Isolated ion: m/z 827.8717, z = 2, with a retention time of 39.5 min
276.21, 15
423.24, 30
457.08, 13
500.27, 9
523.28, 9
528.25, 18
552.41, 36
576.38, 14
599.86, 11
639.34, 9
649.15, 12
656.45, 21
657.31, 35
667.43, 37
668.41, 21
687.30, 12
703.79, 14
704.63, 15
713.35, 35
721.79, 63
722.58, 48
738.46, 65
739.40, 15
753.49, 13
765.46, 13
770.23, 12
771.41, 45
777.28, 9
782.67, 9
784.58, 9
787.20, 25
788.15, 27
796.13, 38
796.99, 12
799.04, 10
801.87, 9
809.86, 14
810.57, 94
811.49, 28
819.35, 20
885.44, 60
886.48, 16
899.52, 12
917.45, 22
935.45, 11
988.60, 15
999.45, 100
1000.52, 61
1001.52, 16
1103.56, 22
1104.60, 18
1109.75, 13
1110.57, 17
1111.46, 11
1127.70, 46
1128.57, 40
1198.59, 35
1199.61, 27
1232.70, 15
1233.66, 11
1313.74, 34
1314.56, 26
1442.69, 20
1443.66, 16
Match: IVEDAQNM[Oxidation]ADEFTR
Probability: 99%
Close rivals: none
Modified residues: oxidation on M8 | Elemental formula: C68H107N19O27S | Calculated monoisotopic mass: 1653.7305 Da | Matched intensity: 66% | Backbone bonds with an ion: 12 of 13 | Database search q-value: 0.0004 | Stretches of unproven order: T13-R14
Peak labels:
- 276.21: y2
- 423.24: y3
- 500.27: y8^2+ or a5
- 528.25: b5
- 552.41: y4
- 599.86: y10^2+
- 639.34: b6-17
- 656.45: b6
- 657.31: y11^2+
- 667.43: y5
- 668.41: y5 isotope
- 721.79: y12^2+
- 738.46: y6
- 739.40: y6 isotope
- 753.49: b7-17
- 771.41: y13^2+
- 885.44: y7
- 886.48: y7 isotope
- 899.52: b8-18
- 917.45: b8
- 988.60: b9
- 999.45: y8
- 1000.52: y8 isotope
- 1103.56: b10
- 1104.60: b10 isotope
- 1110.57: y9-17
- 1111.46: y9-17 isotope
- 1127.70: y9
- 1128.57: y9 isotope
- 1198.59: y10
- 1199.61: y10 isotope
- 1232.70: b11
- 1233.66: b11 isotope
- 1313.74: y11
- 1314.56: y11 isotope
- 1442.69: y12
- 1443.66: y12 isotope

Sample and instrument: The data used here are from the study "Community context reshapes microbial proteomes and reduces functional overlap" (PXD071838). The sample was digested using trypsin. Fragmented using CID. Expect fragment mass errors of up to 0.5 m/z.